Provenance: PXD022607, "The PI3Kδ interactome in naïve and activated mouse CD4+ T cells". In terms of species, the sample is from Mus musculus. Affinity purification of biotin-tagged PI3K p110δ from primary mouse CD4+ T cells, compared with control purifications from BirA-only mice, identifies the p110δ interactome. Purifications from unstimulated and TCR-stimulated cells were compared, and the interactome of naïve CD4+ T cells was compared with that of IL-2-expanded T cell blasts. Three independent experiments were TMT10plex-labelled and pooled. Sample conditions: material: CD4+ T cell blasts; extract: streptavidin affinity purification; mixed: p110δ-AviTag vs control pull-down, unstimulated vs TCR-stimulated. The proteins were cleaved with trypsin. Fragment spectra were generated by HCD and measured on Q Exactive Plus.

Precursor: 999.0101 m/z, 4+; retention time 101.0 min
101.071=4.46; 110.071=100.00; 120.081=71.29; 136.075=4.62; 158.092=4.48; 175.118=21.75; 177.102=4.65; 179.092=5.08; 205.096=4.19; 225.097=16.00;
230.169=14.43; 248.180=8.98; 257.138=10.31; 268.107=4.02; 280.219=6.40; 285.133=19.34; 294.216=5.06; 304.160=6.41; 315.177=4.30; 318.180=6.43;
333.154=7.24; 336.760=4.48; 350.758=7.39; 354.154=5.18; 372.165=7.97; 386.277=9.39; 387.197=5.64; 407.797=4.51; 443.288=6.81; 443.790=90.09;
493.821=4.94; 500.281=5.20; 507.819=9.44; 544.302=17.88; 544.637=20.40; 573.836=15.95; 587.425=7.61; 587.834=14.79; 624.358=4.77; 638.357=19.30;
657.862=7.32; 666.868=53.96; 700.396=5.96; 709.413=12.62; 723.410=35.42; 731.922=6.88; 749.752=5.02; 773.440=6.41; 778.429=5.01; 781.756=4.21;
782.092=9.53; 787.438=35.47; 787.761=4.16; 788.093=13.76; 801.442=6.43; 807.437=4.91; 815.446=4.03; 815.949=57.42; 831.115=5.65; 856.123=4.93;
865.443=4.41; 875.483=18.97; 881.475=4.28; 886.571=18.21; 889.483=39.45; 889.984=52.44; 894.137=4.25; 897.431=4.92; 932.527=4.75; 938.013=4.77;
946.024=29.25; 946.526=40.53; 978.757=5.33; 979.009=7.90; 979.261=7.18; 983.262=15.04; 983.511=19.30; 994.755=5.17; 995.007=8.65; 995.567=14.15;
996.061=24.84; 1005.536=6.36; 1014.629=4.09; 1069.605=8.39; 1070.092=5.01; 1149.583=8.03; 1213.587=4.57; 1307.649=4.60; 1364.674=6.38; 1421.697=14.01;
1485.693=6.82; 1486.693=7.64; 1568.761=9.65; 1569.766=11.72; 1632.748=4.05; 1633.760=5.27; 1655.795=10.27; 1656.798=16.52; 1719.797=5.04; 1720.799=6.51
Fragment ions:
| m/z | ion |
|---|---|
| 175.118 | y1 |
| 304.160 | y2 |
| 865.443 | y7 |
| 1213.587 | y11 |
| 1485.693 | y15 |
| 1632.748 | y16 |
| 1719.797 | y17 |
| 587.425 | b1 |
| 294.216 | b1++ |
| 350.758 | b2++ |
| 386.277 | b3++ |
| 886.571 | b4 |
| 443.790 | b4++ |
| 1014.629 | b5 |
| 507.819 | b5++ |
| 587.834 | b6++ |
| 638.357 | b7++ |
| 666.868 | b8++ |
| 723.410 | b9++ |
| 787.438 | b10++ |
| 815.949 | b11++ |
| 889.483 | b12++ |
| 946.024 | b13++ |
| 995.567 | b14++ |
| 787.761 | b17+++ |
| 158.092 | y1-NH3 |
| 387.197 | y3-CH4SO |
| 500.281 | y4-CH4SO |
| 700.396 | y6-CH4SO |
| 801.442 | y7-CH4SO |
| 1005.536 | y9-CH4SO |
| 1149.583 | y11-CH4SO |
| 1307.649 | y13-CH4SO |
| 1364.674 | y14-CH4SO |
| 1421.697 | y15-CH4SO |
| 1568.761 | y16-CH4SO |
| 1655.795 | y17-CH4SO |
| 657.862 | b8-H2O++ |
| 778.429 | b10-H2O++ |
| 807.437 | b11-NH3++ |
| 994.755 | precursor-NH3++++ |
| 177.102 | internal GF-CO |
| 205.096 | internal GF |
| 225.097 | internal HS |
| 257.138 | internal FH-CO |
| 285.133 | internal FH |
| 318.180 | internal GFL |
| 333.154 | internal QGF |
| 354.154 | internal FHS-H2O |
| 372.165 | internal FHS |
| 101.071 | imm Q |
| 110.071 | imm H |
| 120.081 | imm F |
| 230.169 | whole tag |
| 889.984 | b12++ isotope |
| 946.526 | b13++ isotope |
| 995.007 | precursor-NH3++++ isotope |
| 996.061 | b14++ isotope |
| 1486.693 | y15 isotope |
| 1569.766 | y16-CH4SO isotope |
| 1633.760 | y16 isotope |
| 1656.798 | y17-CH4SO isotope |
| 1720.799 | y17 isotope |
Best hit: [TMT6plex]-K[TMT6plex]LADQC[Carbamidomethyl]TGLQGFLVFHSFGGGTGSGFTSLLM[Oxidation]ER
Certainty: very high
Elemental formula: C172[13C]8H280N44[15N]2O52S2
Precursor mass error: -5.4 ppm
Matched intensity: 78%
Bond coverage: 21 of 32
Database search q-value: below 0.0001
Neutral mass: 3992.011 Da
Order not shown by the fragments: F15-H16, G19-T22, G23-F26, T27-M31